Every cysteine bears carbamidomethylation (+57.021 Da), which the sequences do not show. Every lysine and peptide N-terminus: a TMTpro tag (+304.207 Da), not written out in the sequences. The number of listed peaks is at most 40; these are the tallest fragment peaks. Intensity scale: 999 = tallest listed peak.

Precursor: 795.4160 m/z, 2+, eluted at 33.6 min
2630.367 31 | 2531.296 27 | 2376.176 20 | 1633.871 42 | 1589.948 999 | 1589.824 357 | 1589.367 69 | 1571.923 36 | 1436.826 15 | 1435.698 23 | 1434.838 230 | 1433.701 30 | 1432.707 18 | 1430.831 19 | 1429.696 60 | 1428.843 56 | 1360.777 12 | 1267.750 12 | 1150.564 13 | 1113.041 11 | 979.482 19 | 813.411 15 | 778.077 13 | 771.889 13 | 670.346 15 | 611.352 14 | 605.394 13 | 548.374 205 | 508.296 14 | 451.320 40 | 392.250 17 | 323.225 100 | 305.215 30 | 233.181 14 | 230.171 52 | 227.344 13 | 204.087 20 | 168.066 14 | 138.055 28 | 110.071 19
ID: SFTHSDCK (90%)
Elemental formula: C56[13C]14H110N14[15N]4O21S | Backbone bonds with an ion: 4 of 7 | Residues whose order the peaks leave open: F2-H4, S5-D6
Annotation:
2630.367 31 (?) | 2531.296 27 (?) | 2376.176 20 (?) | 1633.871 42 (?) | 1589.948 999 (?) | 1589.824 357 (parent) | 1589.367 69 (?) | 1571.923 36 (?) | 1436.826 15 (?) | 1435.698 23 (?) | 1434.838 230 (?) | 1433.701 30 (?) | 1432.707 18 (?) | 1430.831 19 (?) | 1429.696 60 (?) | 1428.843 56 (?) | 1360.777 12 (?) | 1267.750 12 (?) | 1150.564 13 (?) | 1113.041 11 (?) | 979.482 19 (b6) | 813.411 15 (y4) | 778.077 13 (?) | 771.889 13 (?) | 670.346 15 (?) | 611.352 14 (y2) | 605.394 13 (?) | 548.374 205 (?) | 508.296 14 (?) | 451.320 40 (y1) | 392.250 17 (b1) | 323.225 100 (?) | 305.215 30 (intact tag) | 233.181 14 (?) | 230.171 52 (?) | 227.344 13 (?) | 204.087 20 (?) | 168.066 14 (?) | 138.055 28 (?) | 110.071 19 (imm. H)

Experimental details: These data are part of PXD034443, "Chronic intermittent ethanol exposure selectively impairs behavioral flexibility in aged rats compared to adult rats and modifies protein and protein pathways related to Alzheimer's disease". The sample material stems from Rattus norvegicus. The sample: material: hippocampus; time: young adult (8 weeks old at start); tmt mix: ethanol gavage and water gavage rats; fraction: 4. Cleaved with trypsin. Acquired on Q Exactive HF.